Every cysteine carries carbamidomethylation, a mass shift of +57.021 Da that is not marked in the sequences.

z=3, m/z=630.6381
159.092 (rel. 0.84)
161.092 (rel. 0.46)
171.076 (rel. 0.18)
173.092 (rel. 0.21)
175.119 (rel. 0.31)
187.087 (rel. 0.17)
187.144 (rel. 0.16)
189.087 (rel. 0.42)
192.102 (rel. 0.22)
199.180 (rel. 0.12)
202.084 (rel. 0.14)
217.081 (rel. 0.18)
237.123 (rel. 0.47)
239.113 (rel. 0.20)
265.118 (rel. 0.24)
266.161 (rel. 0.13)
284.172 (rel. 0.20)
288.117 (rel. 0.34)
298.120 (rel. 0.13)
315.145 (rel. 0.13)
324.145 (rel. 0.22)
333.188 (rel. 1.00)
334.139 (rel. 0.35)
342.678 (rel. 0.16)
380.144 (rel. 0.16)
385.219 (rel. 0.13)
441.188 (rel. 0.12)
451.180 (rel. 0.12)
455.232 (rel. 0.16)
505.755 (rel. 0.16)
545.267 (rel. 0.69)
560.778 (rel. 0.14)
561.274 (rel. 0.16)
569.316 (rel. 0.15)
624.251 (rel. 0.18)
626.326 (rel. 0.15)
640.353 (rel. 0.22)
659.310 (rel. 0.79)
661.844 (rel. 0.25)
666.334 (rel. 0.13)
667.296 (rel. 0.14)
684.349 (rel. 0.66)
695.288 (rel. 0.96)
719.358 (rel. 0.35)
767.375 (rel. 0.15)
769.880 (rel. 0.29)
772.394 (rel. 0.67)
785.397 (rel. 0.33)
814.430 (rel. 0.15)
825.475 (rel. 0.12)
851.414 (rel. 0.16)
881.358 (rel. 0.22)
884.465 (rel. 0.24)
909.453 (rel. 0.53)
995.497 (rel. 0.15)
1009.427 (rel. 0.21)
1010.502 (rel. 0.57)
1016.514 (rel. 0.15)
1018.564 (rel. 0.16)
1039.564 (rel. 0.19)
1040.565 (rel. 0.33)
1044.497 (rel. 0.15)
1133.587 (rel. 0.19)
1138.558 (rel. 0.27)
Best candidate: STYTDALQTHINPDTGR
ID confidence: confident
Mods: none | Chemical formula: C79H124N24O30 | Theoretical neutral mass: 1888.8915 Da | Backbone bonds with an ion: 13 of 16 | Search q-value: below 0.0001 | Protein's organism: Ruegeria pomeroyi | Neutral mass: 1888.892 Da | Stretches of unproven order: S1-T2, P13-D14, T15-G16
Peaks accounted for:
161.092 → a2
171.076 → b2-H2O
175.119 → y1
189.087 → b2
217.081 → int. TD
237.123 → int. TY-CO
239.113 → int. TH
265.118 → int. TY
288.117 → int. TDA
333.188 → y3
334.139 → b3-H2O
380.144 → int. YTD
451.180 → int. YTDA
455.232 → y8^2
505.755 → y9^2
545.267 → y5
560.778 → y10-H2O^2
561.274 → y10-NH3^2
626.326 → y11^2
659.310 → y6
661.844 → y12^2
719.358 → y13^2
769.880 → y14^2
772.394 → y7
851.414 → y15^2
909.453 → y8
1010.502 → y9
1138.558 → y10
Further peaks fit a co-eluting peptide: HWENGAWQVTPAMTHK/3 at m/z 631.63, with y2 284.172, b2 324.145, y3 385.219, b5 624.251, y6 684.349, b6 695.288, y7 785.397, y8 884.465, b8 1009.427

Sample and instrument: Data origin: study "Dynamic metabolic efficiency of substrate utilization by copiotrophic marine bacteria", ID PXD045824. Organisms in this study: Alteromonas macleodii and Ruegeria pomeroyi DSS-3. Conditions of this sample: strain: DSS-3; material: cells; medium: glucose + acetate. The enzyme used for digestion was trypsin. Run on Orbitrap Fusion.